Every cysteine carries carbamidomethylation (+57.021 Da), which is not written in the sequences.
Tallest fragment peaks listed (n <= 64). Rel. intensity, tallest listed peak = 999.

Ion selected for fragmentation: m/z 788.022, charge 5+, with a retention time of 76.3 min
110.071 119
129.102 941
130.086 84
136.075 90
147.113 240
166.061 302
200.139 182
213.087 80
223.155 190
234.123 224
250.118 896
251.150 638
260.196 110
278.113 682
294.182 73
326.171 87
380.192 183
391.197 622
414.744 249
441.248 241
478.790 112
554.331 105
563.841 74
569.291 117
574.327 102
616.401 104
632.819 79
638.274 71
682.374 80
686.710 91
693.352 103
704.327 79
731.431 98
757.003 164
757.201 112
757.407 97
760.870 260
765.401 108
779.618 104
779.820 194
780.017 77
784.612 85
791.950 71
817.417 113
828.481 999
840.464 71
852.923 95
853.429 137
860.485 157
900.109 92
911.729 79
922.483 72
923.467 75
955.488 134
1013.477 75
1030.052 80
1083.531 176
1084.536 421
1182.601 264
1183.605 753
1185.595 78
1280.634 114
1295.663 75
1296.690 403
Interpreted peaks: 147.11 -> y1 | 260.20 -> y2 | 616.40 -> y6 | 731.43 -> y7 | 828.48 -> y8 | 414.74 -> y8(2+) | 478.79 -> y9(2+) | 563.84 -> y11(2+) | 791.95 -> y15(2+) | 860.49 -> y16(2+) | 765.40 -> y33(5+) | 251.15 -> b2 | 380.19 -> b3 | 638.27 -> b5 | 760.87 -> b12(2+) | 817.42 -> b13(2+) | 852.92 -> b14(2+) | 129.10 -> y1-18 | 130.09 -> y1-17 | 1030.05 -> y19-17(2+) | 223.16 -> a2 | 784.61 -> prec-17(5+) | 326.17 -> int. PDL | 569.29 -> int. PDLTAA | 110.07 -> immonium H | 853.43 -> b14(2+) 13C
Candidate: IHEEEVRELQEQLARQ(deam)QVHVELDVAKPDLTAALK
Est. probability: 0.40
Next best: IHEEEVRELQEQLARQQ(deam)VHVELDVAKPDLTAALK (0.40); IHEEEVRELQEQLARQQVHVELDVAKPDLTAALK via the M+1 peak (0.10); another sequence or form (0.10)
Protein match: Glial fibrillary acidic protein (GFAP, P14136)
Protein's organism: Homo sapiens
Observed mass: 3935.074 Da

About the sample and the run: Taxonomy: Homo sapiens. Sample conditions: clinical group: histologically normal; time: adult; material: spinal cord; extract: basic reversed-phase peptide fractionation; method: basic reversed-phase fractionation, LTQ Orbitrap Elite; fraction: 15. For digestion, trypsin was used. Fragmentation mode: HCD.